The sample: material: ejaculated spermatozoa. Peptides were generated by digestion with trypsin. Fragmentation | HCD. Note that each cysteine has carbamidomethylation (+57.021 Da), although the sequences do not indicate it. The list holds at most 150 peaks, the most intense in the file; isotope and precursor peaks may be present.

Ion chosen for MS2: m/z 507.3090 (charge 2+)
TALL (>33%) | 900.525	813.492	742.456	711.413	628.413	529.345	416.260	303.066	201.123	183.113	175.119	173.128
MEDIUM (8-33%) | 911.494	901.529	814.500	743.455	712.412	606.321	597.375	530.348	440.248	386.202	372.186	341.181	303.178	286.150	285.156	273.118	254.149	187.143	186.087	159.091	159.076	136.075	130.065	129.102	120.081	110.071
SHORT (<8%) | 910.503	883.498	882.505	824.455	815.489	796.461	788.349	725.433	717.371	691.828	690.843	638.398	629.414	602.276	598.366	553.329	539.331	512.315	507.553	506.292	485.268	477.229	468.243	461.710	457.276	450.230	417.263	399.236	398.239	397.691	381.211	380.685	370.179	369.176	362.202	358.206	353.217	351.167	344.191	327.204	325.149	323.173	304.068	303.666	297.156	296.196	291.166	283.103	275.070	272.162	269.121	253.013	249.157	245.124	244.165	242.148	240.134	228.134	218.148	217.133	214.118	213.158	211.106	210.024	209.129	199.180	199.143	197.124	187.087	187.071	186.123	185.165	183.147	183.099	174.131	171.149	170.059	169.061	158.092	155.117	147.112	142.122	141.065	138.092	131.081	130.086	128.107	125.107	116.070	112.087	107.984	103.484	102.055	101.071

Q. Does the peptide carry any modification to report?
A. No.

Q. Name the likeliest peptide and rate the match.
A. LSANVLIQR
Probability: 99%

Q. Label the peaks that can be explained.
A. 101.071 (Imm-Q), 112.087 (Imm-R-NH3), 131.081 (internal SA-CO), 141.065 (internal SA-H2O), 158.092 (y1-NH3), 159.076 (internal SA), 173.128 (a2), 174.131 (a2 isotope), 175.119 (y1), 183.113 (b2-H2O), 185.165 (internal VL-CO), 186.087 (internal AN), 186.123 (internal NV-CO), 201.123 (b2), 213.158 (internal VL), 214.118 (internal NV), 242.148 (internal IQ), 244.165 (a3), 254.149 (b3-H2O), 272.162 (b3), 273.118 (internal SAN), 285.156 (internal ANV), 286.150 (y2-NH3), 303.178 (y2), 327.204 (internal NVL), 358.206 (a4), 369.176 (b4-NH3), 370.179 (b4-NH3 isotope), 372.186 (internal SANV), 386.202 (b4), 398.239 (internal ANVL), 399.236 (y3-NH3), 416.260 (y3), 417.263 (y3 isotope), 457.276 (a5), 468.243 (b5-NH3), 485.268 (b5), 512.315 (y4-NH3), 529.345 (y4), 530.348 (y4 isotope), 628.413 (y5), 629.414 (y5 isotope), 725.433 (y6-NH3), 742.456 (y6), 743.455 (y6 isotope), 796.461 (y7-NH3), 813.492 (y7), 814.500 (y7 isotope), 883.498 (y8-NH3), 900.525 (y8), 901.529 (y8 isotope)

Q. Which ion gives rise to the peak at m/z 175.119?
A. m/z 175.119 is due to y1, that is, the last residue (R), charge 1+.

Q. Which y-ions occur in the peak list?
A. y1, y2, y3, y4, y5, y6, y7 and y8.

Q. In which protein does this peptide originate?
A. Fibrous sheath-interacting protein 2 (FSIP2, Q5CZC0), residues 4759 to 4767.

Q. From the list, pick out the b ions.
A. b2, b3, b4 and b5.